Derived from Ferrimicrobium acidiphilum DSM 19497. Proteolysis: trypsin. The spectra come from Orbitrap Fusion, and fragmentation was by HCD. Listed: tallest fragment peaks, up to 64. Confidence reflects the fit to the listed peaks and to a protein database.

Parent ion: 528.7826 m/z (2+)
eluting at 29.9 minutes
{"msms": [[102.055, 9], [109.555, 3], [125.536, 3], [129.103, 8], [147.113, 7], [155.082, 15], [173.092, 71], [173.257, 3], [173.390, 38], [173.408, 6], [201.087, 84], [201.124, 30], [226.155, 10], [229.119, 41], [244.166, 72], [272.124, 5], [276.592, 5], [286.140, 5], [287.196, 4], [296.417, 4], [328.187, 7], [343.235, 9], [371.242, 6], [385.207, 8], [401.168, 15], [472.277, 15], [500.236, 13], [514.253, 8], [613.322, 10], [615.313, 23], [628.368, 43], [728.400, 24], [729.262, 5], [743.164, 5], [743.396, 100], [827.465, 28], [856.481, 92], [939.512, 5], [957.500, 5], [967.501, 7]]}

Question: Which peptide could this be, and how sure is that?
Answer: AEIDGVEVPK
Conf.: 99%

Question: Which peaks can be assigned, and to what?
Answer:
- imm. E, 102.055
- y1-H2O, 129.103
- y1, 147.113
- a2, 173.092
- b2, 201.087
- int(ID-CO), 201.124
- y2-H2O, 226.155
- int(ID), 229.119
- y2, 244.166
- int(DGV), 272.124
- int(IDG), 286.140
- int(VEV), 328.187
- y3, 343.235
- int(IDGV), 385.207
- int(DGVE), 401.168
- y4, 472.277
- y6, 628.368
- y7, 743.396
- y8, 856.481